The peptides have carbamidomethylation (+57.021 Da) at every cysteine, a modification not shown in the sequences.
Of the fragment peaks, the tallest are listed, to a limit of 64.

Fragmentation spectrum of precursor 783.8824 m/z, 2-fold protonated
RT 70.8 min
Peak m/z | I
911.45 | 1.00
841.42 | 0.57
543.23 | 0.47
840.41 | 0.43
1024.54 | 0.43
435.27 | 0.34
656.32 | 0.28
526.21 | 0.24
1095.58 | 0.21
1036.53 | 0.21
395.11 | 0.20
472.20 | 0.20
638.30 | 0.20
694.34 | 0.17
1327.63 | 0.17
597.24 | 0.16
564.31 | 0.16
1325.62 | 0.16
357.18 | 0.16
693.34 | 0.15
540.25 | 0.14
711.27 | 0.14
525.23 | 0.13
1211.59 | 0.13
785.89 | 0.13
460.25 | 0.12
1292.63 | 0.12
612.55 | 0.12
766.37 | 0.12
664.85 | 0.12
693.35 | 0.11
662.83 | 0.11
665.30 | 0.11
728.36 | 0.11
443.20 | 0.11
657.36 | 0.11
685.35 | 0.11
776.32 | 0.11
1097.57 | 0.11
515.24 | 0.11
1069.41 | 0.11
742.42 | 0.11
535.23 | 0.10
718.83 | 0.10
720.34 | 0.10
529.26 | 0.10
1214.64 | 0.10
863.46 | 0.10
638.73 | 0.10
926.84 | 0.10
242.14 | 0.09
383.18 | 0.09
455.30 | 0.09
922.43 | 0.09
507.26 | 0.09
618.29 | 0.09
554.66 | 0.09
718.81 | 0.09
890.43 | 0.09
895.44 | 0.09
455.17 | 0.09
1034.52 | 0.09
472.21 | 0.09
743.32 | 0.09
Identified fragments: 435.27 (y3 +FLR) | 564.31 (y4 +E) | 693.35 (y5 +E) | 840.41 (y6 +F) | 911.45 (y7 +A) | 1024.54 (y8 +L) | 1095.58 (y9 +A) | 1325.62 (y11 +DD) | 357.18 (b3 +LQD) | 472.20 (b4 +D) | 543.23 (b5 +A) | 656.32 (b6 +L) | 718.83 (y12-NH3 2+) | 455.17 (b4-NH3) | 525.23 (b5-H2O) | 526.21 (b5-NH3) | 638.30 (b6-H2O) | 515.24 (a5)
Peptide matches:
- LQDDALAFEEFLR [99%]
PTMs: none
Formula: C71H107N17O23
Monoisotopic mass: 1565.7726 Da
Intensity explained: 46%
Backbone bonds with an ion: 9 of 12
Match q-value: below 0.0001
Residues whose order the peaks leave open: L1-Q2, F11-R13

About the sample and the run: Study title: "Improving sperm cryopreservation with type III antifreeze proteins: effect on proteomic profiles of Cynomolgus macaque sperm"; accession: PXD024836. Experimental condition: organism: Macaca fascicularis; material: sperm. Proteolytic enzyme: trypsin. Analysis was carried out on timsTOF Pro.